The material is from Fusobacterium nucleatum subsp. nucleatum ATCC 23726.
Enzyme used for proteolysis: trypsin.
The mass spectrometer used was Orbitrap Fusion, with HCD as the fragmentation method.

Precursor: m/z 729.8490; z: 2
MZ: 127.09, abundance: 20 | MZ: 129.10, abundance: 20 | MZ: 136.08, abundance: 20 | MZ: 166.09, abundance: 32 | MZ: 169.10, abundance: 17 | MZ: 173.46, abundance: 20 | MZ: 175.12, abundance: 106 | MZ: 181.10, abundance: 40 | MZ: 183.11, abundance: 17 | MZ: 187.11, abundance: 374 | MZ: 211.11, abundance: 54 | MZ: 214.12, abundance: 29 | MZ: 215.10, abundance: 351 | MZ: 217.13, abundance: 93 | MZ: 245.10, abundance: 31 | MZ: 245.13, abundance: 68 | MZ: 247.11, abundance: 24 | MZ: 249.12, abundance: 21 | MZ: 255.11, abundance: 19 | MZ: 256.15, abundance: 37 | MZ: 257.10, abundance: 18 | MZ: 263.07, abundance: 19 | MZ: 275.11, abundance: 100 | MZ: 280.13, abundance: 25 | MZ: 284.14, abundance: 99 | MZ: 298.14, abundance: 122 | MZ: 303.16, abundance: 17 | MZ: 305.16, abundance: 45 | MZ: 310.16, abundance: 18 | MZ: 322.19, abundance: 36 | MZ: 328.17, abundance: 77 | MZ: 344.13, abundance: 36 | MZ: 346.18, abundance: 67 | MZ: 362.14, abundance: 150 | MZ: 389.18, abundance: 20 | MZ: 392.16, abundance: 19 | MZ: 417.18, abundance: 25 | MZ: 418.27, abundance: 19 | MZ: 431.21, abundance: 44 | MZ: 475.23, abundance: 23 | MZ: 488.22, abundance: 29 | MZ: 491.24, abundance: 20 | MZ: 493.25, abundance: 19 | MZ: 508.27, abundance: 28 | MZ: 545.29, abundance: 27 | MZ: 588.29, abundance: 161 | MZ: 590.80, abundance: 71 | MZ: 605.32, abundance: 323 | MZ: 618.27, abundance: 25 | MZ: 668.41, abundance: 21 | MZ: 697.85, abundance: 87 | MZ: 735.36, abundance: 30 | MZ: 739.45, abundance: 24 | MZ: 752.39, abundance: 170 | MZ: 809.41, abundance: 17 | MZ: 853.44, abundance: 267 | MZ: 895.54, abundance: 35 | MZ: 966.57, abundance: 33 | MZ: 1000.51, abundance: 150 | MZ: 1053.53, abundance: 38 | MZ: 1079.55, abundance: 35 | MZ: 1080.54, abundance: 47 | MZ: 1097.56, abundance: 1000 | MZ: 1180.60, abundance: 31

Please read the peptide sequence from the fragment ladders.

A precursor at m/z 729.8490 with charge 2+ means a neutral mass of 1457.683 Da.

y ions in order from the C-terminus, measured from water plus a proton (19.018):
y1 175.12: +156.10 = R
y2 322.19: +147.07 = F
y3 508.27: +186.08 = W
y4 605.32: +97.05 = P
y5 752.39: +147.07 = F
y6 853.44: +101.05 = T
y7 1000.51: +147.07 = F
y8 1097.56: +97.05 = P
The last y ion falls 361.13 short of MH+, which corresponds to a stretch of undetermined residues

The b-ion series, read from the N-terminus, with a start of 1.007 (one proton):
b2 215.10: +214.09 = possibly D + V (order not shown)
b3 362.14: +147.04 = M(+15.99)

The steps fix (214.09 Da)M(+15.99)PFTFPWFR, where a mass stands for residues that they leave open.

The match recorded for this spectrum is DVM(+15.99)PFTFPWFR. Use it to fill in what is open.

214.09: DV, 214.095 by calculation
Peptide mass: 1457.680 Da (calculated).

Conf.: 99%
Fragment matches: y1 (175.12), a2 (187.11), b2 (215.10), internal PF-CO (217.13), internal M(+15.99)P (245.10), internal PF (245.13), internal VM(+15.99) (247.11), internal FT (249.12), internal PW-CO (256.15), internal PW (284.14), b3-CH4SO (298.14), y2-NH3 (305.16), y2 (322.19), internal PFT-H2O (328.17), b3-H2O (344.13), internal PFT (346.18), b3 (362.14), internal M(+15.99)PF (392.16), internal FPW (431.21), y3-NH3 (491.24), internal PFTF (493.25), y3 (508.27), y4-NH3 (588.29), y4 (605.32), parent-CH4SO^2 (697.85), y5-NH3 (735.36), y5 (752.39), y6 (853.44), y7 (1000.51), y8-H2O (1079.55), y8-NH3 (1080.54), y8 (1097.56), y9-CH4SO (1180.60)